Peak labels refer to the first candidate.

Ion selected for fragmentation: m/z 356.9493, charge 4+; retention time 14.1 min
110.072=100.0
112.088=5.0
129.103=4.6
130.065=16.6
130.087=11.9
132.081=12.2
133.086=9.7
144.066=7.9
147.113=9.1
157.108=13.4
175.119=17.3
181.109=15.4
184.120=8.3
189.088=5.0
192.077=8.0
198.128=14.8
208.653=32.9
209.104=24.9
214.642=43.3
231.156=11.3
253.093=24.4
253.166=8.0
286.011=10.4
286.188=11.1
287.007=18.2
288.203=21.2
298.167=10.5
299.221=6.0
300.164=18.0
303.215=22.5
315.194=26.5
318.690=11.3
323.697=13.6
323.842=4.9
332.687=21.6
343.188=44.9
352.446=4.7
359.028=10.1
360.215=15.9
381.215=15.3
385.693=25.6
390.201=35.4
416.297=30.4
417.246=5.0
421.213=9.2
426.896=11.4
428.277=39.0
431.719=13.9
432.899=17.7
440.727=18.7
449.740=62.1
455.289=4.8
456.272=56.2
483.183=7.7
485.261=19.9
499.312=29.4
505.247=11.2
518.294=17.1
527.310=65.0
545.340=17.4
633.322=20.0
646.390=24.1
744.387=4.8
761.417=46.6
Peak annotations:
y1 +K: 147.11
y2 +R: 303.22
y3 +I: 416.30
y3++: 208.65
y4 +E: 545.34
y5 +T: 646.39
y5++: 323.70
y6 +D: 761.42
y6++: 381.22
y7++ +H: 449.74
y7+++: 300.16
y8++ +A: 485.26
y8+++: 323.84
b2 +RW: 343.19
b3 +I: 456.27
b4 +A: 527.31
b5++ +H: 332.69
b6++ +D: 390.20
b7++ +T: 440.73
b8++ +E: 505.25
b10+++ +IR: 426.90
y1-H2O: 129.10
y1-NH3: 130.09
y2-NH3: 286.19
y6-NH3: 744.39
b7-H2O++: 431.72
a2: 315.19
a3: 428.28
a4: 499.31
p-H2O++++: 352.45
int(AH-CO): 181.11
int(AH): 209.10
int(HD): 253.09
int(HDTE): 483.18
H immonium: 110.07
R-NH3 immonium: 112.09
Rank 1: RWIAHDTEIRK
Confidence in the match: near certain
Other candidates: none close
Modifications: none
Chemical formula: C63H101N21O17
Calculated monoisotopic mass: 1423.7684 Da
Bond coverage: 9 of 10
Source protein: Gigaxonin (GAN, Q9H2C0)
Residues: 201-211
Residues whose order the peaks leave open: R1-W2

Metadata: The sample material stems from Homo sapiens. Fragmentation used: HCD.